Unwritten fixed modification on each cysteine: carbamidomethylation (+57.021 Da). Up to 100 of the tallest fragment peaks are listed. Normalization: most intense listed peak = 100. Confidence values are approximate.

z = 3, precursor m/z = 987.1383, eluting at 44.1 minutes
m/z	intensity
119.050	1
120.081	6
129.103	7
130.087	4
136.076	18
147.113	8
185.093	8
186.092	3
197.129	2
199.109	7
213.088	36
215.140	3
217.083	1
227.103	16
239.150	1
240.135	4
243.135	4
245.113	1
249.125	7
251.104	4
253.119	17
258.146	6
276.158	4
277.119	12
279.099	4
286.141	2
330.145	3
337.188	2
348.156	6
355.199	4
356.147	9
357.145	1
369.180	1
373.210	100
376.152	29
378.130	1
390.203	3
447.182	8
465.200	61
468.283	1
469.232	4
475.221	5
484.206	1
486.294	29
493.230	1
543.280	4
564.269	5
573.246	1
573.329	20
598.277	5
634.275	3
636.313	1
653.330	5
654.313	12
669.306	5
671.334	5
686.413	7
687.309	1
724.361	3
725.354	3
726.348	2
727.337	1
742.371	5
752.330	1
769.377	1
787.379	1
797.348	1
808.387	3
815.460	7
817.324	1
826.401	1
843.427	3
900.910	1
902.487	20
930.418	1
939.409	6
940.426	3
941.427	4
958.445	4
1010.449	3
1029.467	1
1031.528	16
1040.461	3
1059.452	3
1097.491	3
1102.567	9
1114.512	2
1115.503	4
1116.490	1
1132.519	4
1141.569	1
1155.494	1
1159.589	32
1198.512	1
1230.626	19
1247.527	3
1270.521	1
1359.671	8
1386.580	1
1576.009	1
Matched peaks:
ion	m/z
y1-H2O	129.10
y1-NH3	130.09
y1	147.11
b3-NH3++	185.09
internal-PE-CO	199.11
internal-EL-CO	215.14
internal-TD	217.08
internal-PE	227.10
b2-H2O	239.15
b2-NH3	240.14
internal-EL	243.14
y2-H2O	258.15
y2	276.16
internal-DAV	286.14
y3-H2O	355.20
internal-PEE	356.15
b3-NH3	369.18
y3	373.21
y4-H2O	468.28
internal-PEEL	469.23
b4-NH3	484.21
y4	486.29
y10-NH3++	543.28
y5	573.33
internal-PEELE	598.28
b6-H2O	653.33
b6-NH3	654.31
b6	671.33
y6	686.41
b7-H2O	724.36
b7-NH3	725.35
b7	742.37
y7	815.46
b8-NH3	826.40
b8	843.43
b17++	900.91
y8	902.49
b9-H2O	940.43
b9-NH3	941.43
b9	958.45
b20++	1029.47
y9	1031.53
y10	1102.57
b11-H2O	1114.51
b11-NH3	1115.50
b11	1132.52
y11-H2O	1141.57
y11	1159.59
y12	1230.63
y13	1359.67
Suggested sequence: QKEDAVATDSSPEELEAGAESELSLPEK, high
Modifications: none | Formula: C123H199N31O53 | Calculated monoisotopic mass: 2958.3830 Da | Precursor mass error: +3.4 ppm | Matched intensity: 60% | Cleavages seen: 18 of 27 | Species: Homo sapiens | Order not fixed by the main ion series: Q1-V6, P12-L15

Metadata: The origin of the sample is Homo sapiens. The protease used was trypsin. The method of fragmentation was HCD.